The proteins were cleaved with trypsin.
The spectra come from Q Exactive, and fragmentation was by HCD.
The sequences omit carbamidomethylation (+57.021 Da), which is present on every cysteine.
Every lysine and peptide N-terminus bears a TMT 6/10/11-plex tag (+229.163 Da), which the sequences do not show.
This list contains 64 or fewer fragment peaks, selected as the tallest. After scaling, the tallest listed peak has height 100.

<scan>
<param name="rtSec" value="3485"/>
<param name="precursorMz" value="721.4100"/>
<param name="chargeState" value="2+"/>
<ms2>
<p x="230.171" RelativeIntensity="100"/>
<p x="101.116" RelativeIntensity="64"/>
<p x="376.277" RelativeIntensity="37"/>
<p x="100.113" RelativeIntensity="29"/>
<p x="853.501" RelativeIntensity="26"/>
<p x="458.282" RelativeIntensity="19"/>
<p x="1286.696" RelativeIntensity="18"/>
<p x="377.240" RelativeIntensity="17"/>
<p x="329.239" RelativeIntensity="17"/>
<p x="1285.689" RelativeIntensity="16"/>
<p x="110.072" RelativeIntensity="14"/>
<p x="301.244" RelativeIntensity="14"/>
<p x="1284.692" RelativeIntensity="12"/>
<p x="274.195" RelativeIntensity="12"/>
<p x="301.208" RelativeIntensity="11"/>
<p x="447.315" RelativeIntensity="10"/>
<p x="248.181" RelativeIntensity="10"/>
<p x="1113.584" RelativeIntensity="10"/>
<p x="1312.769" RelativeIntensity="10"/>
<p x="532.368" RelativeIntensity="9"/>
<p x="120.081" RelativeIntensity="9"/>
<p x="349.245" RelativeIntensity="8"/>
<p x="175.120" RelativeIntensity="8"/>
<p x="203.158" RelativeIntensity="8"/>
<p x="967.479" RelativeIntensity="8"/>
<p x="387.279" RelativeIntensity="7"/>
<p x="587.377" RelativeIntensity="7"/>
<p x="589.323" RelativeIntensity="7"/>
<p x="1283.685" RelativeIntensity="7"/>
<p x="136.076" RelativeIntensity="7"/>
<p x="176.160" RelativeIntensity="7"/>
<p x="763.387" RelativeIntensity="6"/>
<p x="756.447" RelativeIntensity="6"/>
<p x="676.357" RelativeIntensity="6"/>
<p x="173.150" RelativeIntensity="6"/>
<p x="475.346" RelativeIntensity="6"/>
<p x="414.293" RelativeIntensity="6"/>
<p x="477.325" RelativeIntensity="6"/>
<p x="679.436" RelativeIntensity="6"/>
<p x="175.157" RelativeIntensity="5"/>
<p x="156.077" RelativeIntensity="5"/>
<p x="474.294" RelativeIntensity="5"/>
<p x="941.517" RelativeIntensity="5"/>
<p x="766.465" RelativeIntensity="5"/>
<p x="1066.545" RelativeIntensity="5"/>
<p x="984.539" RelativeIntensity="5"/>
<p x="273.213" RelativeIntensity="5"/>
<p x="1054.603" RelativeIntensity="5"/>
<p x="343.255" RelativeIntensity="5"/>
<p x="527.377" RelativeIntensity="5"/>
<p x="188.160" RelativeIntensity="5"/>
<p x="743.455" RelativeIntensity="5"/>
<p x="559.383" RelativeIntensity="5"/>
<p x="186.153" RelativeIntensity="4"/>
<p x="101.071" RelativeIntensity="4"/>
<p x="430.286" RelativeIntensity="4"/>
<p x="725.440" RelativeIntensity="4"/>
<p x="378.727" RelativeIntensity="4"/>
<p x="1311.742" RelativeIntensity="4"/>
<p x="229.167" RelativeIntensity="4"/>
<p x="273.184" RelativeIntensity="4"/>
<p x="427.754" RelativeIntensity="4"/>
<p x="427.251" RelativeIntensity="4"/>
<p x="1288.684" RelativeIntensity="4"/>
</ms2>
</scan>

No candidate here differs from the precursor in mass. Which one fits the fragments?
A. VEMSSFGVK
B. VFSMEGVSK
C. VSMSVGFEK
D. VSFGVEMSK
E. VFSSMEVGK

(A)
Matched b and y ions stand at 16 for A, 4 for B, 4 for C, 4 for D and 5 for E.

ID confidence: very high
Ion assignments: tag ion at 230.171, y1 at 376.277, y6 at 853.501, b2 at 458.282, b1 at 329.239, a1 at 301.244, y8 at 1113.584, y3 at 532.368, imm. F at 120.081, b7 at 967.479, b3 at 589.323, b5 at 763.387, b4 at 676.357, y2 at 475.346, y4 at 679.436, y5 at 766.465, b8 at 1066.545, y7 at 984.539, a2 at 430.286, y6 2+ isotope at 427.754, y6 2+ at 427.251